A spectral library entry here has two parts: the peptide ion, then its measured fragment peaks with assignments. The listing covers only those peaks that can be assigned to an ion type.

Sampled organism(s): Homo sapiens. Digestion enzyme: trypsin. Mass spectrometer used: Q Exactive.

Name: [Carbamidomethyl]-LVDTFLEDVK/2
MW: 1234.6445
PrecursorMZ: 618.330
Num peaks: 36
120.081 9 imm(F)
129.102 6 y1-H2O
130.086 3 y1-NH3
143.118 100 a1
147.113 7 y1
199.071 1 int(DT-H2O)
217.082 3 int(DT)
233.165 2 int(FL-CO)
242.186 53 a2
243.134 2 int(LE)
245.076 2 int(ED)
246.181 14 y2
249.123 3 int(TF)
261.160 4 int(FL)
270.181 5 b2
316.150 3 int(VDT)
344.145 1 int(EDV)
346.140 13 int(DTF-H2O)
358.160 9 int(LED)
361.208 9 y3
364.150 10 int(DTF)
385.208 2 b3
390.202 2 int(FLE)
463.218 1 int(VDTF)
468.246 3 b4-H2O
472.242 2 y4-H2O
477.235 7 int(DTFL)
486.257 1 b4
490.250 8 y4
505.228 4 int(FLED)
603.333 4 y5
750.402 5 y6
851.449 8 y7
948.467 3 y8-H2O
966.478 24 y8
1065.549 9 y9
P(correct): 85%

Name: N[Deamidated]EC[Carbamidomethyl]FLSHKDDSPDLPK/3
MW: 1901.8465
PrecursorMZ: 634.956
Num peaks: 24
110.071 15 imm(H)
120.081 6 imm(F)
129.102 25 y1-H2O
133.043 29 imm(C(cam))
147.113 21 y1
201.123 5 int(LS)
217.082 56 a2
225.098 12 int(SH)
226.155 13 y2-H2O
244.166 100 y2
245.077 21 b2
280.112 25 int(C[Carbamidomethyl]F-CO)
308.107 15 int(C[Carbamidomethyl]F)
353.196 6 int(SHK)
357.251 19 y3
405.108 13 b3
619.804 14 y11++
656.365 8 y6
676.348 10 y12++
773.818 7 b13++
829.901 9 y14++
886.419 13 y8
1014.514 16 y9
1151.557 7 y10
P(correct): 95%